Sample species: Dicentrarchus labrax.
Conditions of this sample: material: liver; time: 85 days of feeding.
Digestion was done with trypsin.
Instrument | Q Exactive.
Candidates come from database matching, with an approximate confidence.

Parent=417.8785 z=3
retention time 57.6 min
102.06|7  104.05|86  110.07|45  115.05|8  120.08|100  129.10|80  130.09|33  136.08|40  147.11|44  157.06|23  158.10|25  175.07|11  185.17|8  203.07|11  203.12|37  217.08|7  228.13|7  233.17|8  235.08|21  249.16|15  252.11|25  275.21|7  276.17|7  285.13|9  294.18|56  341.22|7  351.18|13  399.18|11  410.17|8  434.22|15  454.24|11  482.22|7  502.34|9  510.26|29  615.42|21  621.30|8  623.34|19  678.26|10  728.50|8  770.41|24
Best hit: MVNHFISEFK [firm, 99%]
Mods: none | Calculated mass: 1250.6118 Da | Error: +1.5 ppm | Share of listed intensity explained: 71% | Species: Dicentrarchus labrax | Order not shown by the fragments: M1-N3, S7-E8
Identified fragments: 102.06: E immonium, 104.05: M immonium, 110.07: H immonium, 120.08: F immonium, 129.10: y1-H2O, 130.09: y1-NH3, 147.11: y1, 203.12: a2, 217.08: int. SE, 252.11: int. NH, 276.17: y2-H2O, 285.13: int. HF, 294.18: y2, 351.18: int. VNH, 399.18: int. NHF, 454.24: y7²⁺, 482.22: b4, 510.26: y4, 623.34: y5, 770.41: y6